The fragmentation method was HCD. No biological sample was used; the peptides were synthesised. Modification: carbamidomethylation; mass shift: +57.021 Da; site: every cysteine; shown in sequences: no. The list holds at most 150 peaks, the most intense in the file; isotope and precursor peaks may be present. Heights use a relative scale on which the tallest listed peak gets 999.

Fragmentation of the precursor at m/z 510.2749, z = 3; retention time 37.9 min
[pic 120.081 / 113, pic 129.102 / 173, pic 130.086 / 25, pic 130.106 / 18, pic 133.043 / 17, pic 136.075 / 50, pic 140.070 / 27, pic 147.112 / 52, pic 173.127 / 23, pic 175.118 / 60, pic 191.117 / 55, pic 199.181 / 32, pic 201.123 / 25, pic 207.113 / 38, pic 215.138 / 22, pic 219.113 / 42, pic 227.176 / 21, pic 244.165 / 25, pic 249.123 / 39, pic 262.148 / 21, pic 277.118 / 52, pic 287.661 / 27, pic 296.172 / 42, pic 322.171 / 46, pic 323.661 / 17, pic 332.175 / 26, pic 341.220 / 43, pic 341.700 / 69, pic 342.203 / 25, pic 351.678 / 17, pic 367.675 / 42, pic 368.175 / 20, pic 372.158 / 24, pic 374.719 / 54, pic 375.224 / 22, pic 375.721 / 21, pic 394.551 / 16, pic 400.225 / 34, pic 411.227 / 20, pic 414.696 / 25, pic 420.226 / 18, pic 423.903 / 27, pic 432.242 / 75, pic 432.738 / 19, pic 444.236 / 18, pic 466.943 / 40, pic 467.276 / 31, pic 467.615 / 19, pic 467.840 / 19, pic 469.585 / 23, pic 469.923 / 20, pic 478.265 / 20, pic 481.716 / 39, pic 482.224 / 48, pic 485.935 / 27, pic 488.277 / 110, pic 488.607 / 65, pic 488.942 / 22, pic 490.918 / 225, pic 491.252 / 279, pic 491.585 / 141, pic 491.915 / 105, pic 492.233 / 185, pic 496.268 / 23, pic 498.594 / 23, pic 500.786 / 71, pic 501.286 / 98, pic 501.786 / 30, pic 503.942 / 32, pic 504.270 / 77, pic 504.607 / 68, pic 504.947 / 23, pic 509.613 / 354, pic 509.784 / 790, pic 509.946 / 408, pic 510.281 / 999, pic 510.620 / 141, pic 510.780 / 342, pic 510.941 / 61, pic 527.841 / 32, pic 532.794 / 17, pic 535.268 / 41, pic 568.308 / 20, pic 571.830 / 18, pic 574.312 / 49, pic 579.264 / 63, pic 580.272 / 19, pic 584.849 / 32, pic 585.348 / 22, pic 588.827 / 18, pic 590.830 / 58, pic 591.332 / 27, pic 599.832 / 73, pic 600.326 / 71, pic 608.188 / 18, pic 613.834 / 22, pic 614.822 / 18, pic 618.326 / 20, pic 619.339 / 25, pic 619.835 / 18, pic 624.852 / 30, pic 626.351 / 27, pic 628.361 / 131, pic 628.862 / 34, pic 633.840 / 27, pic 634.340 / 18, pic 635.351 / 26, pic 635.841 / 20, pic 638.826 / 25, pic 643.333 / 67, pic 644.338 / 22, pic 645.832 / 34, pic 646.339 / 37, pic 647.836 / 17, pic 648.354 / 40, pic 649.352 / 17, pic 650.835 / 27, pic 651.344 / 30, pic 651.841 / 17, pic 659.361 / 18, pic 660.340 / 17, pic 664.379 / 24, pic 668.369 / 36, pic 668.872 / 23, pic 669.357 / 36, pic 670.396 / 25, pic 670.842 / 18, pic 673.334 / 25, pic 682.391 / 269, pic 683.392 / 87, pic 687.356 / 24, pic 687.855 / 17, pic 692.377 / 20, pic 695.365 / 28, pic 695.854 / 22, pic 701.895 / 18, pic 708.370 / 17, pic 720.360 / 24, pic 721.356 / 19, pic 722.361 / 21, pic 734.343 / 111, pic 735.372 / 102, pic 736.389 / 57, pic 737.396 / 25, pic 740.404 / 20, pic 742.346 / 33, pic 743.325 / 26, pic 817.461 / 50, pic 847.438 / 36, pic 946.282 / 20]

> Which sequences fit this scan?
RVFGNCLPPFPPK (high, 99%)

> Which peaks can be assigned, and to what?
147.112 y1 | 244.165 y2 | 341.220 y3 | 488.277 y4 | 682.391 y6 | 341.700 y6++ | 478.265 y8++ | 535.268 y9++ | 574.312 b5 | 287.661 b5++ | 734.343 b6 | 367.675 b6++ | 847.438 b7 | 643.333 b11++ | 129.102 y1-H2O | 130.086 y1-NH3 | 568.308 y5-NH3 | 120.081 b2-NH3++ | 504.270 p-H2O+++ | 133.043 imm. C(cam) | 130.106 y1-H2O isotope | 342.203 y6++ isotope | 368.175 b6++ isotope | 504.607 p-H2O+++ isotope | 683.392 y6 isotope

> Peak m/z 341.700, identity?
Peak m/z 341.700 -> y6++: the last 6 residues (PPFPPK), charge 2+.